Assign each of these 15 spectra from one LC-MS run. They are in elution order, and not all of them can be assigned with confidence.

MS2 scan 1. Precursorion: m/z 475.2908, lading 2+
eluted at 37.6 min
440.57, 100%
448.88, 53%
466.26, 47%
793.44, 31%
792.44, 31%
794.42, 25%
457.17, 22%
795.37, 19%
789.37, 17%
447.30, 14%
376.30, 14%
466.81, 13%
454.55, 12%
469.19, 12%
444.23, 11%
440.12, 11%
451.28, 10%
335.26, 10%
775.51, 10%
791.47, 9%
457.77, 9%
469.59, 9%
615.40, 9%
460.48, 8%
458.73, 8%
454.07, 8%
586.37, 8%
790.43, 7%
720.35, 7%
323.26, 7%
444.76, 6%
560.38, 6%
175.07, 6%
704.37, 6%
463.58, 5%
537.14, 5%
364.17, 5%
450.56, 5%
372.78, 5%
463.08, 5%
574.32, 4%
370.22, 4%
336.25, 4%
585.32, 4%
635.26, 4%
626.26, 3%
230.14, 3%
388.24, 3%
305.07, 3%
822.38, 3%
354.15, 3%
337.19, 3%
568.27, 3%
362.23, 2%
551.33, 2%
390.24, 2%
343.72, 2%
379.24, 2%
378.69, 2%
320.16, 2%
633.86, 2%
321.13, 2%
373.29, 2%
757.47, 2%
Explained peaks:
y1 +R 175.07
y4 +GSA 390.24
y6 +AI 574.32
b1 +(tmtpro)-A 376.30
b2 +A 447.30
b3 +I 560.38
b5 +GS 704.37
b6 +A 775.51
y4-NH3 373.29
b6-H2O 757.47
prec-H2O++ 466.26
Ranking:
#1 (tmtpro)-AAIGSAR | 40%
#2 (tmtpro)-AALGSAR | 40%
#3 (tmtpro)-ALASAGR | 5%

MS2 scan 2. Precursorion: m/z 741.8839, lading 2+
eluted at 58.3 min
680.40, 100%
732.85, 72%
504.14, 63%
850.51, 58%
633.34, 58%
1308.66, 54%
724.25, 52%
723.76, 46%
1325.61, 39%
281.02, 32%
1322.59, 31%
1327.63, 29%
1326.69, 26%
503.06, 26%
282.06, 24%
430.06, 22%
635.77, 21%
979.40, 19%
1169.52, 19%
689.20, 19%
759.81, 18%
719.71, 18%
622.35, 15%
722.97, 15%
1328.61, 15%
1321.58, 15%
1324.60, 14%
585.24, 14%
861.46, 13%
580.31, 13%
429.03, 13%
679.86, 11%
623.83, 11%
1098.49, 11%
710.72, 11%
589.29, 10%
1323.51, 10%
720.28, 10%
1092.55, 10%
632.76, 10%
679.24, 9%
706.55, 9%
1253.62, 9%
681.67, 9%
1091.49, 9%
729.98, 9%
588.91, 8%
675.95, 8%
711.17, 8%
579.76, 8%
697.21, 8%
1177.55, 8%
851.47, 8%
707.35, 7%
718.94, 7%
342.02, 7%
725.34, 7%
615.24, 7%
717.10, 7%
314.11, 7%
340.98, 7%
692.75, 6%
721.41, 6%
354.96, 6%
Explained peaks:
y4 504.14
y5 +E 633.34
y7 +ID 861.46
y9 +TE 1091.49
b3 +(tmtpro)-STE 622.35
b5 +ID 850.51
b6 +E 979.40
b7 +I 1092.55
b9 +TD 1308.66
y5-H2O 615.24
prec-H2O++ 732.85
b5 iso1 851.47
Ranking:
#1 (tmtpro)-STEIDEITDR | 99%
Calculated monoisotopic mass: 1481.7534 Da; Error: -0.1 ppm; Intensity explained: 31%; Bond coverage: 6 of 9

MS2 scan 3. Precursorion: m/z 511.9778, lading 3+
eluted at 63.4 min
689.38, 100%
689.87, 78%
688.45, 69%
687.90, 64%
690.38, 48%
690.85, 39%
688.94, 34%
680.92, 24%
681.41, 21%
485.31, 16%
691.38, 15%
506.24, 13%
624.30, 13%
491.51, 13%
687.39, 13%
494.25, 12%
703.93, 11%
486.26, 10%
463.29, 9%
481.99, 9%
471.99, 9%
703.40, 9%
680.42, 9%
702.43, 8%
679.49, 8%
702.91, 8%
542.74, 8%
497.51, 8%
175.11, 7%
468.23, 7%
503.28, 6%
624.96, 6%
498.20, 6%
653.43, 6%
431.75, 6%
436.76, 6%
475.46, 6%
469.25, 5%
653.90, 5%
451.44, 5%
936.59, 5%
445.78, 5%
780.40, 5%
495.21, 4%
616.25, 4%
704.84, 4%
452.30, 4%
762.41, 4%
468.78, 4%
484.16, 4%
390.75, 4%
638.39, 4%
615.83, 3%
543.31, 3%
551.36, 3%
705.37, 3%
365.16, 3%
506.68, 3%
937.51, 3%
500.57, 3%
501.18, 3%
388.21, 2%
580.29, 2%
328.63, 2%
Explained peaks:
y1 +R 175.11
y3 +GR 388.21
y4 +P 485.31
b2 +(tmtpro)-FV 551.36
b4 +AG 679.49
b5 +T 780.40
b7 +VG 936.59
b7++ 468.78
b11++ 680.42
b5-H2O 762.41
prec-H2O+++ 506.24
b7 iso1 937.51
Ranking:
#1 (tmtpro)-FVAGTVGLPGRR | 90%
Calculated monoisotopic mass: 1532.9112 Da; Error: +0.3 ppm; Intensity explained: 9%; Bond coverage: 7 of 11

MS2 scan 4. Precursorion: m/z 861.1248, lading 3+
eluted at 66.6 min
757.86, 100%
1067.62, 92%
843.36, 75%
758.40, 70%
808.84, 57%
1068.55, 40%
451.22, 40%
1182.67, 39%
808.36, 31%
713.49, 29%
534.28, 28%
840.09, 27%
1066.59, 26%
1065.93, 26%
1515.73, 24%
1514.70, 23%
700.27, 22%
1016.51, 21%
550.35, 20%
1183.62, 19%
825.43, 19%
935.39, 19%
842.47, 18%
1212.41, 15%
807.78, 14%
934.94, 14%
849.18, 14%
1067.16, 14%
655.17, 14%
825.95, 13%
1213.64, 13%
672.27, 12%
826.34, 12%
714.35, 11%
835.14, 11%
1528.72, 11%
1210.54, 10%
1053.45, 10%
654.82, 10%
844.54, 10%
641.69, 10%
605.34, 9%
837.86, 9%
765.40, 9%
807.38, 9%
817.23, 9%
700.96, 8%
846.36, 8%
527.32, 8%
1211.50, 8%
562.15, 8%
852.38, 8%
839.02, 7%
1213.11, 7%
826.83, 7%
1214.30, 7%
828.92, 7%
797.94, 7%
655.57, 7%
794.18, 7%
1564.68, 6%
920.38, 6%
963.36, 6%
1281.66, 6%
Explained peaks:
y1 +K(tmtpro) 451.22
y2 +V 550.35
y3 +Y 713.49
y4 +E 842.47
y6 +PQ 1067.62
y6++ 534.28
y7 +D 1182.67
y8 +V 1281.66
y10 +SC(cam) 1528.72
y13++ +TPI 920.38
b4 655.17
b6 +ST 843.36
b8 +PI 1053.45
b8++ 527.32
b11++ +SC(cam)V 700.27
b12 +D 1514.70
b12++ 757.86
b15++ +PQE 935.39
b16++ +Y 1016.51
b17++ +V 1065.93
b6-H2O or y4-NH3 825.43
y3 iso1 714.35
b6 iso1 844.54
y6 iso1 1068.55
y7 iso1 1183.62
b12 iso1 1515.73
Ranking:
#1 (tmtpro)-GVGHSTPISC(cam)VDPQEYVK(tmtpro) | 99%
Calculated monoisotopic mass: 2580.3503 Da; Error: +0.9 ppm; Intensity explained: 58%; Bond coverage: 11 of 17

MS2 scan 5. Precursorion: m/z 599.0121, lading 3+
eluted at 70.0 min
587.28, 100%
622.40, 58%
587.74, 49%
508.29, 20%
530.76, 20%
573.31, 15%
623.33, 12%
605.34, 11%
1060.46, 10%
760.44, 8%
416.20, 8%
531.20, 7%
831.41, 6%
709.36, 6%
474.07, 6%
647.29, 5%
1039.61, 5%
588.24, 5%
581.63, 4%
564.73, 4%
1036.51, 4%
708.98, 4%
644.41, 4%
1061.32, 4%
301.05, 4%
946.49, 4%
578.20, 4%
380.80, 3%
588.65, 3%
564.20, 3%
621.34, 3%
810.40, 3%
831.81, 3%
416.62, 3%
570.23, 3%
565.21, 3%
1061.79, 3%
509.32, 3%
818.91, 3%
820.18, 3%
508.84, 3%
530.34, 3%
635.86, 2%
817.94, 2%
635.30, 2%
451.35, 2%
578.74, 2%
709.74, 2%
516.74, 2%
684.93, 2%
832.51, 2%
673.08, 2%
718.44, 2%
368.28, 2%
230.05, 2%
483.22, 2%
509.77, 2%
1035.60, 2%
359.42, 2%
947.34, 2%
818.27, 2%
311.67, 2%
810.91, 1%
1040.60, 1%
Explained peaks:
y1 +K(tmtpro) 451.35
y2 +G 508.29
y3 +N 622.40
y7 1035.60
b3 +(tmtpro)-LND 647.29
b4 +I 760.44
b5 +A 831.41
b6 +D 946.49
b7 +N 1060.46
b7++ 530.76
b8++ +I 587.28
b9++ +N 644.41
y3-NH3 605.34
y3 iso1 623.33
b6 iso1 947.34
b7 iso1 1061.32
Ranking:
#1 (tmtpro)-LNDIADNINGK(tmtpro) | 99%
Calculated monoisotopic mass: 1794.0133 Da; Error: +0.7 ppm; Intensity explained: 56%; Bond coverage: 8 of 10

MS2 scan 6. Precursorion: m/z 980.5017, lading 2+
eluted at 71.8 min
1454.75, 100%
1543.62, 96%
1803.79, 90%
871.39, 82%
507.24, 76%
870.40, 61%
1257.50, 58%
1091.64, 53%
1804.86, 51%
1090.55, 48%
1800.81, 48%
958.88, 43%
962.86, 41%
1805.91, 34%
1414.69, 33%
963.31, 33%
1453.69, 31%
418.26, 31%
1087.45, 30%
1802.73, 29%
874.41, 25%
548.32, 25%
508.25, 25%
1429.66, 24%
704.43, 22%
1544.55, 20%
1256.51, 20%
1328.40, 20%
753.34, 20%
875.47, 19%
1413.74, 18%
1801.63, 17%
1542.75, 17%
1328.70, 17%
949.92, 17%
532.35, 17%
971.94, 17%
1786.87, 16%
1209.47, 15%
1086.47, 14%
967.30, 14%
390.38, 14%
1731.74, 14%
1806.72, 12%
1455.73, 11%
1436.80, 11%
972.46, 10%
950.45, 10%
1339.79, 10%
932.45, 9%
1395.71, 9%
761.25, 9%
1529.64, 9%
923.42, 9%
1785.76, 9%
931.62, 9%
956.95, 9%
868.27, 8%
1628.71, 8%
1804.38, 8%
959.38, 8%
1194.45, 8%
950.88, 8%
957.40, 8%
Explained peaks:
y5 507.24
y8 +TFD 870.40
y10 +TD 1086.47
y12 +GL 1256.51
y15 +NTA 1542.75
b1 +(tmtpro)-I 418.26
b2 +N 532.35
b4 +TA 704.43
b6 +GL 874.41
b8 +TD 1090.55
b11 +TFD 1453.69
b15 1785.76
y9-H2O 967.30
b7-H2O 957.40
a1 390.38
prec-NH3++ 972.46
y5 iso1 508.25
Ranking:
#1 (tmtpro)-INTAGLTDTFDSSTGR | 99%
Calculated monoisotopic mass: 1958.9870 Da; Error: +0.9 ppm; Intensity explained: 26%; Bond coverage: 7 of 15

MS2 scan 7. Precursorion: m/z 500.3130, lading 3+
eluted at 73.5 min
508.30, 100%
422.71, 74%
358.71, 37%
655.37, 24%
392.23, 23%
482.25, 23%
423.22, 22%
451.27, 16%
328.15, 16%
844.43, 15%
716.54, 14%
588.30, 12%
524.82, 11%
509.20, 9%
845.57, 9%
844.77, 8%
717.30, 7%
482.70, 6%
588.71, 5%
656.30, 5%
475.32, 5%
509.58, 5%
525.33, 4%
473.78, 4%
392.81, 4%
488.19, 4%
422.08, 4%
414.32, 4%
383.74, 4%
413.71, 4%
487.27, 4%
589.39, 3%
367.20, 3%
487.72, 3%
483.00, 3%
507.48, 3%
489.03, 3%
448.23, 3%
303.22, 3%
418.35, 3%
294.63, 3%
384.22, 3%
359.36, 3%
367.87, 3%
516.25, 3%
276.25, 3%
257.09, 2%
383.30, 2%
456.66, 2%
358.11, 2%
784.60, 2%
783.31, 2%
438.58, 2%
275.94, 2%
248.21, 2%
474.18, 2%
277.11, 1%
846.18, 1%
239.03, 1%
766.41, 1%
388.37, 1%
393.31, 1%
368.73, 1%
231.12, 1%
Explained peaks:
y1 +K(tmtpro) 451.27
y2 +G 508.30
y3 +F 655.37
y3++ 328.15
y4 +Q 783.31
y4++ 392.23
b1 +(tmtpro)-L 418.35
b2 +G 475.32
b3 +L 588.30
b4 +Q 716.54
b4++ 358.71
b5 +Q 844.43
b5++ 422.71
b7++ +FG 524.82
y2 iso1 509.20
y3 iso1 656.30
Ranking:
#1 (tmtpro)-LGLQQFGK(tmtpro) | 99%
Calculated monoisotopic mass: 1497.9164 Da; Error: +0.5 ppm; Intensity explained: 66%; Bond coverage: 7 of 7

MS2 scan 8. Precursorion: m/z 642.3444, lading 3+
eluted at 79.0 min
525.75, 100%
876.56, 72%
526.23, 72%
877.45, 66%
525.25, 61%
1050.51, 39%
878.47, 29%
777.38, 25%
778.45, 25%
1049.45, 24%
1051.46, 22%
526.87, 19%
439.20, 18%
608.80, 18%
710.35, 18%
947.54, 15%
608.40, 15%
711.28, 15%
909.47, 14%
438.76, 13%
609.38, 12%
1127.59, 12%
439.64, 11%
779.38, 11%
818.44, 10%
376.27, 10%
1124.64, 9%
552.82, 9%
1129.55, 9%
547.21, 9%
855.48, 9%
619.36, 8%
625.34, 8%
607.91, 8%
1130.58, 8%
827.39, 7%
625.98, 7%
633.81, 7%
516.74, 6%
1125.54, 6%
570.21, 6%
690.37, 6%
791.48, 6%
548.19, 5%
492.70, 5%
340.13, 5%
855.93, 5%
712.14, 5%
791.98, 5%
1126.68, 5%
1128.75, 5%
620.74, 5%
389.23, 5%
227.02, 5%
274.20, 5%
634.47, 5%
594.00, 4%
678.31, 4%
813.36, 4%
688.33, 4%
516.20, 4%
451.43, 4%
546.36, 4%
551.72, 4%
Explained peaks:
y2 +VR 274.20
y5 +DSA 547.21
y6 +Y 710.35
y9 +PEL 1049.45
y9++ 525.75
b4 777.38
b5 +V 876.56
b5++ 438.76
b7++ +PE 551.72
b8++ +L 608.80
Ranking:
#1 (tmtpro)-TLEEVPELYDSAVR | 90%
Calculated monoisotopic mass: 1924.0114 Da; Error: -0.0 ppm; Intensity explained: 30%; Bond coverage: 6 of 13

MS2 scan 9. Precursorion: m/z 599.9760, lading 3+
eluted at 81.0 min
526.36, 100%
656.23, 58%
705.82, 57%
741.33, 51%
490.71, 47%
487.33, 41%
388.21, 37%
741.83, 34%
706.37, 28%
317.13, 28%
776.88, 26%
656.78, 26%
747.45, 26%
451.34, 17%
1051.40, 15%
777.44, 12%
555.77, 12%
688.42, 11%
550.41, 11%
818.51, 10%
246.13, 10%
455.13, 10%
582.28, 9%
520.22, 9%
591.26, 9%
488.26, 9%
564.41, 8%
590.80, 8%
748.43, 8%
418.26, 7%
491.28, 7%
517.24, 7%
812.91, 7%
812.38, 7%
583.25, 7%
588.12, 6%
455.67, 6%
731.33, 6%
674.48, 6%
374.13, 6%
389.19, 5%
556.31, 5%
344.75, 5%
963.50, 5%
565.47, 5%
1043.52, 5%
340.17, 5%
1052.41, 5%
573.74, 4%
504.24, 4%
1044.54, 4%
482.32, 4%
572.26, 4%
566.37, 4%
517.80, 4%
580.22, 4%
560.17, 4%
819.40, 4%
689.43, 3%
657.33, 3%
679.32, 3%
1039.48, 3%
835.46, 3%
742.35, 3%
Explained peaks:
y2 +AR 246.13
y3 +A 317.13
y4 +A 388.21
y5 +V 487.33
y7 +FL 747.45
y7++ 374.13
y8 +A 818.51
b2 +(tmtpro)-DC(cam) 580.22
b3 +V 679.32
b6++ +DDA 490.71
b7 +A 1051.40
b7++ 526.36
b9++ +FL 656.23
b10++ +V 705.82
b11++ +A 741.33
b12++ +A 776.88
b13++ +A 812.38
y6-H2O 582.28
b7-H2O++ 517.24
b8-H2O++ 590.80
y4 iso1 389.19
y5 iso1 488.26
y7 iso1 748.43
y8 iso1 819.40
b7 iso1 1052.41
Ranking:
#1 (tmtpro)-DC(cam)VDDAAFLVAAAR | 99%
Calculated monoisotopic mass: 1796.9052 Da; Error: +0.6 ppm; Intensity explained: 65%; Bond coverage: 9 of 13

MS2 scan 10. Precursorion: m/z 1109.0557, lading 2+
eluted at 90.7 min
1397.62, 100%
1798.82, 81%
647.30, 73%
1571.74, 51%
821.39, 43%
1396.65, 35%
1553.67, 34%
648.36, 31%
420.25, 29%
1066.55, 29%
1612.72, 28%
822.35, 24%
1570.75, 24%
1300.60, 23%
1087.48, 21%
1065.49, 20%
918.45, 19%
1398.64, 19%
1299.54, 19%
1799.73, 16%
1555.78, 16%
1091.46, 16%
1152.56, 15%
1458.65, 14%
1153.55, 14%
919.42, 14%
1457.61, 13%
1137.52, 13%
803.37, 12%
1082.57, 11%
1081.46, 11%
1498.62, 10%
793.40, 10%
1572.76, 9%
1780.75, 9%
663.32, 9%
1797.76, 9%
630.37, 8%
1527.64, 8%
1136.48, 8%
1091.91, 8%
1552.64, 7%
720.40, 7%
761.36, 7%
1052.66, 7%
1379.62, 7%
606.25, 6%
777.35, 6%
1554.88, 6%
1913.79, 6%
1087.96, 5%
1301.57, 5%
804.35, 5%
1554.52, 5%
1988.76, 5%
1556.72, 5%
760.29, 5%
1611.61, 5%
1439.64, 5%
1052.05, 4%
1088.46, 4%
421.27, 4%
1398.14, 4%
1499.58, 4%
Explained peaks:
y6 647.30
y7 +I 760.29
y10 +FGT 1065.49
y11 +A 1136.48
y13 +PY 1396.65
y16 +GGT 1611.61
y17 +W 1797.76
b1 +(tmtpro)-D 420.25
b2 +W 606.25
b3 +G 663.32
b4 +G 720.40
b5 +T 821.39
b7 +PY 1081.46
b8 +A 1152.56
b11 +FGT 1457.61
b12 +I 1570.75
y13-NH3 1379.62
y17-NH3 1780.75
b5-H2O 803.37
b11-H2O 1439.64
b12-H2O 1552.64
a5 793.40
b6 or y9 918.45
y12 or b9 1299.54
b1 iso1 421.27
y6 iso1 648.36
b5 iso1 822.35
b11 iso1 1458.65
Ranking:
#1 (tmtpro)-DWGGTPYAFGTIPNFGGR | 99%
Calculated monoisotopic mass: 2216.0975 Da; Error: -0.3 ppm; Intensity explained: 44%; Bond coverage: 9 of 17

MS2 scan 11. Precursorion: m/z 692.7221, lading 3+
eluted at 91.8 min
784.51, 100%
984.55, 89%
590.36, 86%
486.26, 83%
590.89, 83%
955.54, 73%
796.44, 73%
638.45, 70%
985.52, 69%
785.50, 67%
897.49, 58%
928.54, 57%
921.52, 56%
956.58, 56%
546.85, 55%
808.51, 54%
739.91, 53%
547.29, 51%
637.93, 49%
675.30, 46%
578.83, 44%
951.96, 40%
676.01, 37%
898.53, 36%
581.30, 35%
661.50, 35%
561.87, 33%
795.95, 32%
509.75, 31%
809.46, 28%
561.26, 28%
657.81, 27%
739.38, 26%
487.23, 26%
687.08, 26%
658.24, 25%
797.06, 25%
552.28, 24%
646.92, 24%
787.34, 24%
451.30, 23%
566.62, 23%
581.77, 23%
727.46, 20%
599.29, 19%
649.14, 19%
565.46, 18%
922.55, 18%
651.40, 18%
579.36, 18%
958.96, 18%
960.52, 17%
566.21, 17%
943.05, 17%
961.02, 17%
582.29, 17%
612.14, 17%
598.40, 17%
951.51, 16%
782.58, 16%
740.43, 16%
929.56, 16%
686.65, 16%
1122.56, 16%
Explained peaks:
y4 486.26
y5 +I 599.29
y6 +Q 727.46
y7 +G 784.51
y8 +I 897.49
y9 +S 984.55
y10++ +H 561.26
b4 661.50
b5 +F 808.51
b6 +F 955.54
b7++ +H 546.85
b9++ +SI 646.92
b10++ +G 675.30
b11++ +Q 739.38
b12++ +I 796.44
b15++ +PVD 951.96
b3 or b8++ 590.36
y4 iso1 487.23
b5 iso1 809.46
y8 iso1 898.53
b6 iso1 956.58
y9 iso1 985.52
Ranking:
#1 (tmtpro)-LTAAFFHSIGQIPVDR | 99%
Calculated monoisotopic mass: 2075.1488 Da; Error: -2.1 ppm; Intensity explained: 47%; Bond coverage: 10 of 15

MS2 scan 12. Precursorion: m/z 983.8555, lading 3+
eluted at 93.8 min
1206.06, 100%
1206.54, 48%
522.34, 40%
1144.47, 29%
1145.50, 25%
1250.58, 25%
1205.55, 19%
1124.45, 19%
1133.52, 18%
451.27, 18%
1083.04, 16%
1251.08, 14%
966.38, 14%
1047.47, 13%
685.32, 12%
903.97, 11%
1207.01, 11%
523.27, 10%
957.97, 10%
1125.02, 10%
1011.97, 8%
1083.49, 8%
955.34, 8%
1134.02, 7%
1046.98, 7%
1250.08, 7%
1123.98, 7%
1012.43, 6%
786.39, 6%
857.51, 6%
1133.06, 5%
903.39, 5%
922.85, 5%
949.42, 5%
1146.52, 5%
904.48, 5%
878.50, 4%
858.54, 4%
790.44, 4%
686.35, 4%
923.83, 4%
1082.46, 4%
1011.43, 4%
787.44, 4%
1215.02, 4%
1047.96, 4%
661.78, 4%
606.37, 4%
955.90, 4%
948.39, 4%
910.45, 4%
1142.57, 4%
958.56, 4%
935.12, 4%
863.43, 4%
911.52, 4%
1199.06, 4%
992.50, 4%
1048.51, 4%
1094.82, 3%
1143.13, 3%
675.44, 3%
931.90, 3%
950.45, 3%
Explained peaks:
y1 +K(tmtpro) 451.27
y2 +A 522.34
y3 +Y 685.32
y4 +T 786.39
y5 +A 857.51
y14++ 903.97
b2 +(tmtpro)-WD 606.37
b4 +PS 790.44
b6 +PA 958.56
b8 +GE 1144.47
b15++ 955.34
b16++ +I 1011.97
b17++ +A 1047.47
b18++ +A 1083.04
b19++ +T 1133.52
b21++ +YA 1250.58
y6-H2O 910.45
b20-H2O++ 1206.06
y2 iso1 523.27
y3 iso1 686.35
b8 iso1 1145.50
Ranking:
#1 (tmtpro)-WDPSPAGEPPNDLDIIAATYAK(tmtpro) | 90%
Calculated monoisotopic mass: 2948.5417 Da; Error: +1.0 ppm; Intensity explained: 55%; Bond coverage: 11 of 21

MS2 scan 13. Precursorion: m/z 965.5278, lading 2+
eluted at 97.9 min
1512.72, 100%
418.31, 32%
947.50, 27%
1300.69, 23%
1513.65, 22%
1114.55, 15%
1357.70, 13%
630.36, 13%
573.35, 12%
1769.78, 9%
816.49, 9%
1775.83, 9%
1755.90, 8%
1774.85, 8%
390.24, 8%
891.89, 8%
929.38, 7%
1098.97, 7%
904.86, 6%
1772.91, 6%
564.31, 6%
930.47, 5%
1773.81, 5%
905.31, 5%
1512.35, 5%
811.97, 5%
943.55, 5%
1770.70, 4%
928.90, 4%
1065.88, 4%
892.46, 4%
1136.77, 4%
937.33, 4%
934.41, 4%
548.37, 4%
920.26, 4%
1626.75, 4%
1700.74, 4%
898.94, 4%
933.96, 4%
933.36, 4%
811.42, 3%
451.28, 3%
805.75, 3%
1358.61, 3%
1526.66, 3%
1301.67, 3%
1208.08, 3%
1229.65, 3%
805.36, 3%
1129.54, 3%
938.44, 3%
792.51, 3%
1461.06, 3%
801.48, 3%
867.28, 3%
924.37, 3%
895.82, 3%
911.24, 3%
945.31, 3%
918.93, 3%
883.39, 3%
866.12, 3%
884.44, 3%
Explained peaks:
y5 573.35
y7 +LD 801.48
y10 +LAE 1114.55
y11 +D 1229.65
y12 +A 1300.69
y14 +PD 1512.72
b1 +(tmtpro)-I 418.31
b3 +PD 630.36
b5 +AD 816.49
b6 +L 929.38
b8 +AE 1129.54
b10 +LD 1357.70
b14 1755.90
a1 390.24
y12 iso1 1301.67
b10 iso1 1358.61
y14 iso1 1513.65
Ranking:
#1 (tmtpro)-IPDADLAELDALVDR | 99%
Calculated monoisotopic mass: 1929.0380 Da; Error: +1.6 ppm; Intensity explained: 56%; Bond coverage: 8 of 14

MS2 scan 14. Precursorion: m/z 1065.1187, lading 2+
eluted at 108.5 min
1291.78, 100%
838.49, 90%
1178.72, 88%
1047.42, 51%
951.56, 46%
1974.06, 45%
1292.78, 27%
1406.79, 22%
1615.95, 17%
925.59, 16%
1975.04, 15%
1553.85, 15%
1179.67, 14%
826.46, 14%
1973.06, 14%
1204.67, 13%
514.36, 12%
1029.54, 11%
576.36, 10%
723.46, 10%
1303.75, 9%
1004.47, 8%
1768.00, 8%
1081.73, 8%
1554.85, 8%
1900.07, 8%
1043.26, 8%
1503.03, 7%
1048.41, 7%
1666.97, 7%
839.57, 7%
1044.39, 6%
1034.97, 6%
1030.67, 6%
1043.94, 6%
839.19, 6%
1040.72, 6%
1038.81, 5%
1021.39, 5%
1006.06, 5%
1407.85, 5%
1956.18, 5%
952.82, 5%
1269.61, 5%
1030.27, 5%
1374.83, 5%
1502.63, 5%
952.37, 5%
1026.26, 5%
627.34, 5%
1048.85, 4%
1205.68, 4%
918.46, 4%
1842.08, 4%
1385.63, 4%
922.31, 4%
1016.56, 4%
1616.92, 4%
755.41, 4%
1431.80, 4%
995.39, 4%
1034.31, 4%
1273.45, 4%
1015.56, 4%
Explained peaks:
y4 514.36
y5 +L 627.34
y7 +GA 755.41
y8 +A 826.46
y9 +V 925.59
y11 +GV 1081.73
y12 +P 1178.72
y13 +L 1291.78
y14 +D 1406.79
y15 +F 1553.85
y16 +L 1666.97
y17 +T 1768.00
b3 +(tmtpro)-GTL 576.36
b4 +F 723.46
b5 +D 838.49
b6 +L 951.56
b9 +PGV 1204.67
b10 +V 1303.75
b11 +A 1374.83
b12 +G 1431.80
b14 +AL 1615.95
b16 +PE 1842.08
b6 iso1 952.37
y12 iso1 1179.67
b9 iso1 1205.68
y13 iso1 1292.78
y14 iso1 1407.85
y15 iso1 1554.85
b14 iso1 1616.92
Ranking:
#1 (tmtpro)-GTLFDLPGVVAGALPELR | 99%
Calculated monoisotopic mass: 2128.2217 Da; Error: +0.5 ppm; Intensity explained: 66%; Bond coverage: 14 of 17

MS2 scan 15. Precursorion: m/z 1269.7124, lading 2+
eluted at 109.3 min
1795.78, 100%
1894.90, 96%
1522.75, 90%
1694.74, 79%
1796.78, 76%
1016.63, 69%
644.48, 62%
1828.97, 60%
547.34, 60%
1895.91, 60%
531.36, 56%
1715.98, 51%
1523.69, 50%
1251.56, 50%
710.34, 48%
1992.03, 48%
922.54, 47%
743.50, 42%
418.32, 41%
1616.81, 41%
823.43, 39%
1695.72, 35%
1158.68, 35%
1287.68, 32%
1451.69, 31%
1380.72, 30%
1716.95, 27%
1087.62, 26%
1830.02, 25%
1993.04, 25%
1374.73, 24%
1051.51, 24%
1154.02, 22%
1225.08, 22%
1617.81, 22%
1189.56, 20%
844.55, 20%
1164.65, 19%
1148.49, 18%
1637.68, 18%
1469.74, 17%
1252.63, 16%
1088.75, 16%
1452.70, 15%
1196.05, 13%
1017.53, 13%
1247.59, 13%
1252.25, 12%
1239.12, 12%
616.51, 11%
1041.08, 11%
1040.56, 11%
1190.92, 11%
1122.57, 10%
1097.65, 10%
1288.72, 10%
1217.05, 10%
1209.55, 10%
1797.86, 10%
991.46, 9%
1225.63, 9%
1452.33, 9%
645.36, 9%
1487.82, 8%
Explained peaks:
y4 547.34
y5 +Y 710.34
y6 +L 823.43
y7 +V 922.54
y8 +E 1051.51
y9 +L 1164.65
y10 +S 1251.56
y11 +E 1380.72
y12 +A 1451.69
y13 +A 1522.75
y14 +D 1637.68
y15 +G 1694.74
y16 +T 1795.78
y17 +V 1894.90
b1 +(tmtpro)-I 418.32
b2 +L 531.36
b3 +I 644.48
b4 +V 743.50
b5 +T 844.55
b7 +GD 1016.63
b8 +A 1087.62
b9 +A 1158.68
b10 +E 1287.68
b11 +S 1374.73
b12 +L 1487.82
b13 +E 1616.81
b14 +V 1715.98
b15 +L 1828.97
b16 +Y 1992.03
b12-H2O 1469.74
a3 616.51
b3 iso1 645.36
b7 iso1 1017.53
b8 iso1 1088.75
b10 iso1 1288.72
y13 iso1 1523.69
b13 iso1 1617.81
y15 iso1 1695.72
b14 iso1 1716.95
y16 iso1 1796.78
b15 iso1 1830.02
y17 iso1 1895.91
b16 iso1 1993.04
Ranking:
#1 (tmtpro)-ILIVTGDAAESLEVLYPFQR | 99%
Calculated monoisotopic mass: 2537.4066 Da; Error: +1.4 ppm; Intensity explained: 86%; Bond coverage: 16 of 19

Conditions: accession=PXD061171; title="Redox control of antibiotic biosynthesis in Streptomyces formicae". The biological source of the sample is Streptomyces formicae. The study examines how the formicamycin biosynthetic gene cluster in Streptomyces formicae is regulated by its pathway-specific regulators, including the redox-sensitive MarR-family repressor ForJ. Whole-cell proteomics compared wild type with a forJ deletion mutant grown on solid medium, using TMT16plex multiplexing with high-pH reversed-phase fractionation. Recorded for this sample: material: whole-cell biomass; medium: SFM agar; time: 5 days growth. The proteins had been digested by trypsin. Instrument = Orbitrap Eclipse; fragmentation = CID. Low-resolution MS/MS; allow 0.5 m/z on fragment masses.